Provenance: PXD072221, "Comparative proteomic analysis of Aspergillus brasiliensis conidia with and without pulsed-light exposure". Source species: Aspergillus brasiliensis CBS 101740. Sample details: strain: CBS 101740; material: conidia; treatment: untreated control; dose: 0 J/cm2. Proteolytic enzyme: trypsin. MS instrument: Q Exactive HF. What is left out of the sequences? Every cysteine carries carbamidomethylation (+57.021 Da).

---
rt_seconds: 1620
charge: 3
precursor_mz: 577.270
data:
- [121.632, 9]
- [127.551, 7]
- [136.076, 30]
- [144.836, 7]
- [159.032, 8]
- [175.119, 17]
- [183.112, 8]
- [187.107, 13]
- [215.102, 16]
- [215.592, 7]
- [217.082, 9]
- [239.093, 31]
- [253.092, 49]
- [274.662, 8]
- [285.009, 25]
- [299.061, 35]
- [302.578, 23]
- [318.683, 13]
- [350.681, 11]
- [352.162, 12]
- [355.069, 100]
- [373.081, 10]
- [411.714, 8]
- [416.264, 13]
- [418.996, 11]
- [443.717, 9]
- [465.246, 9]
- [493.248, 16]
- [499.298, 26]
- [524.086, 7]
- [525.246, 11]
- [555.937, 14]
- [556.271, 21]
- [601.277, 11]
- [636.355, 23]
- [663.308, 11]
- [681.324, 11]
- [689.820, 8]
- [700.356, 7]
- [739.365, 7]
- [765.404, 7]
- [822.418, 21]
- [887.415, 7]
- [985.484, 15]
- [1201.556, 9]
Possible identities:
1. HDVLSEYGEHM(ox)IQR - very strong
Molecular formula: C73H112N22O25S
Theoretical neutral mass: 1728.7890 Da
Explained intensity: 52%
Backbone bonds with an ion: 8 of 13
Source protein: linoleate 8R-lipoxygenase (ASPBRDRAFT_127895, A0A1L9UH05)
Organism: Aspergillus brasiliensis
Neutral mass: 1728.788 Da
Labelled peaks:
175.119,y(1) +R
416.264,y(3) +IQ
700.356,y(5) +HM(ox)
350.681,y(5)^2+
443.717,y(7)^2+ +GE
525.246,y(8)^2+ +Y
689.820,y(11)^2+ +LSE
739.365,y(12)^2+ +V
253.092,b(2) +HD
352.162,b(3) +V
465.246,b(4) +L
681.324,b(6) +SE
499.298,y(4)-64
636.355,y(5)-64
318.683,y(5)-64^2+
765.404,y(6)-64
822.418,y(7)-64
411.714,y(7)-64^2+
985.484,y(8)-64
493.248,y(8)-64^2+
1201.556,y(10)-64
663.308,b(6)-18
555.937,parent-64^3+
136.076,Imm-Y
556.271,parent-64^3+ isotope